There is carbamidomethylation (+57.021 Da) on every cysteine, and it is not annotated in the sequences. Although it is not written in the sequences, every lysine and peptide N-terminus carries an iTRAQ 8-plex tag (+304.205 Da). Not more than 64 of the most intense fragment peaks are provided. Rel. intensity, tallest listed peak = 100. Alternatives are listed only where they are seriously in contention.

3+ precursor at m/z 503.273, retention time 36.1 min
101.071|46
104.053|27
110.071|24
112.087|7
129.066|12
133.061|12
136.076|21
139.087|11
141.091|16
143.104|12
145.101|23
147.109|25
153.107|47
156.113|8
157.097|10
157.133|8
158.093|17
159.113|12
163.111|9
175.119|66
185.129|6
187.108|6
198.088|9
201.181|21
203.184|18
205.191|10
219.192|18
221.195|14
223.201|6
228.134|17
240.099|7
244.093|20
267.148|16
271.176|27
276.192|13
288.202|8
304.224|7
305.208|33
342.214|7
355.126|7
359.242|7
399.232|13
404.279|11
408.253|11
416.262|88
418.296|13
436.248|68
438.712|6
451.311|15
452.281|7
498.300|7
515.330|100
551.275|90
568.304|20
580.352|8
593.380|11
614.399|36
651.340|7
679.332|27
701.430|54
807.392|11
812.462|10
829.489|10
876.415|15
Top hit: MDQQSVVGAIR
ID confidence: 99%
Modified residues: only the fixed ones; Molecular formula: C56[13C]7H110N19[15N]O20S; Calculated monoisotopic mass: 1506.8131 Da; Backbone bonds with an ion: 10 of 10; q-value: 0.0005; Order not fixed by the main ion series: none
Assigned peaks:
y1: 175.119
y2: 288.202
y3: 359.242
y4: 416.262
y5: 515.330
y6: 614.399
y7: 701.430
y8: 829.489
b1: 436.248
b2: 551.275
b3: 679.332
b4: 807.392
y1-NH3: 158.093
y2-NH3: 271.176
y3-NH3: 342.214
y4-NH3: 399.232
y5-NH3: 498.300
y8-NH3: 812.462
b5-H2O: 876.415
a1: 408.253
a3: 651.340
internal GA: 129.066
internal VG: 157.097
internal AI-CO: 157.133
internal SV-CO: 159.113
internal AI: 185.129
internal SV: 187.108
internal VGA: 228.134
internal DQ: 244.093
Q immonium: 101.071
M immonium: 104.053
R-NH3 immonium: 112.087

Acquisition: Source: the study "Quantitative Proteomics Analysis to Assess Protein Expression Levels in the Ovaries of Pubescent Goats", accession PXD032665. Species sampled: Capra hircus. Conditions of this sample: strain: Anhui white goat; material: ovary; itraq mix: prepubertal and pubertal ovaries. The protease used was trypsin. Spectrometer: Q Exactive HF.